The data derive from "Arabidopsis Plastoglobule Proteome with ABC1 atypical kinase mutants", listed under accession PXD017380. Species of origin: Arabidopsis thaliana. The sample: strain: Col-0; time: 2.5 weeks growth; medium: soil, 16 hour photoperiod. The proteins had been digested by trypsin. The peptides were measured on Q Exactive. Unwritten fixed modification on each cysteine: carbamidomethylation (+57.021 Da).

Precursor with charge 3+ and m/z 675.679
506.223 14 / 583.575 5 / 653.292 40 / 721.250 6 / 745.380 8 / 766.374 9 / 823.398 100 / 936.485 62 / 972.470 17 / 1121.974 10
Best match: LSSASDIASGTVLGLFEDSR [90%]
Modifications: none; Molecular formula: C86H141N23O33; Intensity explained: 92%; Bonds covered: 6 of 19; Measured neutral mass: 2024.015 Da; Order not shown by the fragments: L1-A8, S9-V12, E17-R20
Peak identities: 506.223 (y4); 653.292 (y5 +F); 766.374 (y6 +L); 823.398 (y7 +G); 936.485 (y8 +L); 745.380 (b8); 972.470 (b11-18)